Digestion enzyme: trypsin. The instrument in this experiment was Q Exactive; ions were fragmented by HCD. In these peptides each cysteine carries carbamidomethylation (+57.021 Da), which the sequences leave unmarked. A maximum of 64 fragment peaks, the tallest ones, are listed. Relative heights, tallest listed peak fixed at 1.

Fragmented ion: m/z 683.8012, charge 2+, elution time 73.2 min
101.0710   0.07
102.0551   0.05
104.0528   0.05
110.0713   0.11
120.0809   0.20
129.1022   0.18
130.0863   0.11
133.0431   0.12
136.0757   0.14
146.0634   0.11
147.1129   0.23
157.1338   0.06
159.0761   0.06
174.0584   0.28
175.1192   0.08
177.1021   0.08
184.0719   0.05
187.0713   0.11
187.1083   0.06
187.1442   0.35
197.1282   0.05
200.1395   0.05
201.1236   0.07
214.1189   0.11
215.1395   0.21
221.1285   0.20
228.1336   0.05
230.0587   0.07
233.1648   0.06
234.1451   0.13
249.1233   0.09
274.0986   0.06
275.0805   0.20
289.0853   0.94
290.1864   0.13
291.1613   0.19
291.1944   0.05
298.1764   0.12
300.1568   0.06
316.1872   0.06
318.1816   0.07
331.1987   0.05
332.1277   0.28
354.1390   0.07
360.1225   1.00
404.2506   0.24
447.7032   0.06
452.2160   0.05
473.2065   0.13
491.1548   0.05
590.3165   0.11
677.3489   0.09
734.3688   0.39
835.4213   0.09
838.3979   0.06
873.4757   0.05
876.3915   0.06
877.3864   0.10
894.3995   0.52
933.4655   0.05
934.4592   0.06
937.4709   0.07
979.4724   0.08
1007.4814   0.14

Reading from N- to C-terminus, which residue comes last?
K, lysine.

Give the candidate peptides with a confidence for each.
1) [Acetyl]-MDALCGSGELGSK (99%)

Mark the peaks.
- 102.0551: immonium E
- 104.0528: immonium M
- 129.1022: y1-H2O
- 130.0863: y1-NH3
- 133.0431: immonium C(cam)
- 146.0634: a1
- 147.1129: y1
- 159.0761: int(DA-CO)
- 174.0584: b1
- 187.0713: int(DA)
- 234.1451: y2
- 289.0853: b2
- 300.1568: int(DAL)
- 332.1277: a3
- 360.1225: b3
- 404.2506: y4
- 447.7032: y9^2
- 473.2065: b4
- 590.3165: y6
- 677.3489: y7
- 734.3688: y8
- 876.3915: y9-H2O
- 894.3995: y9
- 1007.4814: y10
Looks chimeric with: TLTIVDTGIGM[Oxidation]TK, charge 2, m/z 683.37; its peaks: b2 215.1395, b3 316.1872, y4 452.2160, y8 838.3979, y9 937.4709